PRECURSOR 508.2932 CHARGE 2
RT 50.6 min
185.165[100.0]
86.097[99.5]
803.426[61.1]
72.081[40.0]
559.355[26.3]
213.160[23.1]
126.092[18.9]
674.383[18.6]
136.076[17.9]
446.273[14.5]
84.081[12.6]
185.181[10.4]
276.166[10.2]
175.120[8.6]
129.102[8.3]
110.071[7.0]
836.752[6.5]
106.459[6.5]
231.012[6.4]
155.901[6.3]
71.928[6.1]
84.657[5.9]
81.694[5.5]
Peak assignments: 175.120 -> y1 +R; 276.166 -> y2 +T; 446.273 -> y3 +K[Acetyl]; 559.355 -> y4 +L; 674.383 -> y5 +D; 803.426 -> y6 +E; 213.160 -> b2 +LV; 185.165 -> a2; 72.081 -> Imm-V; 86.097 -> Imm-L/I; 126.092 -> Imm-K(ac)-17
Leading candidate: LVEDLK[Acetyl]TR
Est. probability: 99%
PTMs: acetylation on K6
Monoisotopic mass: 1014.5710 Da
Mass error: +0.9 ppm
Share of listed intensity explained: 81%
Backbone bonds with an ion: 6 of 7
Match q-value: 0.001
Neutral mass: 1014.572 Da

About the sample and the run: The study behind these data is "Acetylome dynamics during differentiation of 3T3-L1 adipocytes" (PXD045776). The biological source of the sample is Mus musculus. Sample conditions: strain: 3T3-L1; material: differentiating adipocyte cells; extract: acetyl-lysine peptide immunoaffinity enrichment. Peptides were produced with trypsin as the protease. These spectra were measured on Q Exactive HF.